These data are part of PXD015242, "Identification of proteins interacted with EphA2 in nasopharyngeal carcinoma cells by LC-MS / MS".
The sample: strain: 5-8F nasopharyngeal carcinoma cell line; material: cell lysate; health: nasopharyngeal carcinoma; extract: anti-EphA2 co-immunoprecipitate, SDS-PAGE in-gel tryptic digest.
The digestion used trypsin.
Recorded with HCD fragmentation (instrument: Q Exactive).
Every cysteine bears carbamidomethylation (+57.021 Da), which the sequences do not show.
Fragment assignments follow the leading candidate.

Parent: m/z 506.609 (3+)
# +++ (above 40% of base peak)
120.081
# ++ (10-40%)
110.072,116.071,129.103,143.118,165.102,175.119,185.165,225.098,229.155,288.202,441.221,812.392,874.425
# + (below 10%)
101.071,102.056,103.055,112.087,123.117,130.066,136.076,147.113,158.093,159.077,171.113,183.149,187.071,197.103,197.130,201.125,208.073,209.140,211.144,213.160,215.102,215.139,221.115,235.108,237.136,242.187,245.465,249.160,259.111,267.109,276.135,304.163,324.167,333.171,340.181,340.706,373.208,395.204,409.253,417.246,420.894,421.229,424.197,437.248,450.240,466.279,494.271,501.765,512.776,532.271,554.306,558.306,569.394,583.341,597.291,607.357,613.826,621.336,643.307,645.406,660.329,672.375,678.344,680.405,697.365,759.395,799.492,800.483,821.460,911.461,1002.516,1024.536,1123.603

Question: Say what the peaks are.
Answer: 143.118 (a2), 175.119 (y1), 110.072 (H immonium), 441.221 (y3), 812.392 (y6), 494.271 (b5), 697.365 (y5), 324.167 (int. SHV), 221.115 (y3++), 554.306 (y4), 1024.536 (y8), 911.461 (y7), 304.163 (y2), 466.279 (a5), 171.113 (b2), 421.229 (y10+++ iso1), 1123.603 (y9), 821.460 (b8), 607.357 (b6), 420.894 (y10+++), 395.204 (b4), 424.197 (y3-NH3), 158.093 (y1-NH3), 340.181 (y5-H2O++), 102.056 (E immonium), 512.776 (y8++), 112.087 (R-NH3 immonium)

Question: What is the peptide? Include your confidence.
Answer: GISHVIVDE[Methyl]IHER
Chance of being right: 90%